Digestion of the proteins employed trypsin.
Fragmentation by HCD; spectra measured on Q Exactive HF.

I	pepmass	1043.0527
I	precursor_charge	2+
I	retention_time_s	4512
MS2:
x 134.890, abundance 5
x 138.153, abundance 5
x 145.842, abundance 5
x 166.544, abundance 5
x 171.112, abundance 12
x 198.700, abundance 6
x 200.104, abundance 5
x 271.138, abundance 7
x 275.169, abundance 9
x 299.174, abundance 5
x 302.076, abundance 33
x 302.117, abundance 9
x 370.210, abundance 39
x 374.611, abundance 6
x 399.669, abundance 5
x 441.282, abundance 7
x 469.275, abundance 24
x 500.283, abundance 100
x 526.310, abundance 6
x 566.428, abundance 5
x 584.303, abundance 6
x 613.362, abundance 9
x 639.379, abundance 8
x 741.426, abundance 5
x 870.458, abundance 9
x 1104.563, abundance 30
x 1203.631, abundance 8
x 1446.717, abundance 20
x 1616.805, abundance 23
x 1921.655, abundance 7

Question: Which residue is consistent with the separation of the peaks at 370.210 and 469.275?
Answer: Observed difference: 99.065. Matching residue: valine (V). Residue mass: 99.068.

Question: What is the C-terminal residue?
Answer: It is lysine (K).

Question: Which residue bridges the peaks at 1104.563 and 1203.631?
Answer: Here the gap is 99.068, a match for valine (V) with its residue mass of 99.068.

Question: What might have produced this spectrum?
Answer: VAAQVGIDQVYAEQLPQQK
Confidence: 99%

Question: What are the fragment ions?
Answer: 171.11 (b2), 200.10 (internal AQ), 271.14 (internal AAQ), 275.17 (y2), 370.21 (b4), 441.28 (a5), 469.28 (b5), 500.28 (y4), 613.36 (y5), 639.38 (b7), 741.43 (y6), 870.46 (y7), 1104.56 (y9), 1203.63 (y10), 1446.72 (y12), 1616.81 (y14)

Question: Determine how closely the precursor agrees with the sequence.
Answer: The computed m/z is 1043.0524; the error is therefore +0.3 ppm.

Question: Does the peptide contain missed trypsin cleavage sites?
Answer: Missed sites: 0.

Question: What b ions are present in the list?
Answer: b2, b4, b5 and b7.